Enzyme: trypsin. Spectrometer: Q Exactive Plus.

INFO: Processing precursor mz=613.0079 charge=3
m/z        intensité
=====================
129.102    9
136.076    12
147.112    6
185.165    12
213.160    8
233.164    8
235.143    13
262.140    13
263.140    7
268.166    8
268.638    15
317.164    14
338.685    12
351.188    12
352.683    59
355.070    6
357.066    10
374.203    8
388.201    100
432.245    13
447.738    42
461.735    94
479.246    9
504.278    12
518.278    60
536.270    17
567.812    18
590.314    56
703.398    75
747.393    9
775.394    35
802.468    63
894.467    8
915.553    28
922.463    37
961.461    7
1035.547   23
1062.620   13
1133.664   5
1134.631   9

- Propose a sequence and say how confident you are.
  RGHQGPAAFLVLASGLDK
Probability correct: 99%

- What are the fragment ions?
  y1 (147.11) | y2 (262.14) | y4 (432.25) | y6 (590.31) | y7 (703.40) | y8 (802.47) | y9 (915.55) | y10 (1062.62) | y11 (1133.66) | b3 (351.19) | b4 (479.25) | b5 (536.27) | b5++ (268.64) | b6++ (317.16) | b7++ (352.68) | b8 (775.39) | b8++ (388.20) | b9 (922.46) | b9++ (461.74) | b10 (1035.55) | b10++ (518.28) | b11++ (567.81) | y1-H2O (129.10) | a9 (894.47) | LV-CO internal (185.17) | LV internal (213.16)

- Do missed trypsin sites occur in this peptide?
  The peptide has 1, after R1.

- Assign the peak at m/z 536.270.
  m/z 536.270 is b5: the first 5 residues (RGHQG), charge 1+.

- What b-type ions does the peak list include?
  b3, b4, b5, b6, b7, b8, b9, b10 and b11.

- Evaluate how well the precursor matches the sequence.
  The calculated m/z equals 613.0075; accordingly, the error equals +0.7 ppm.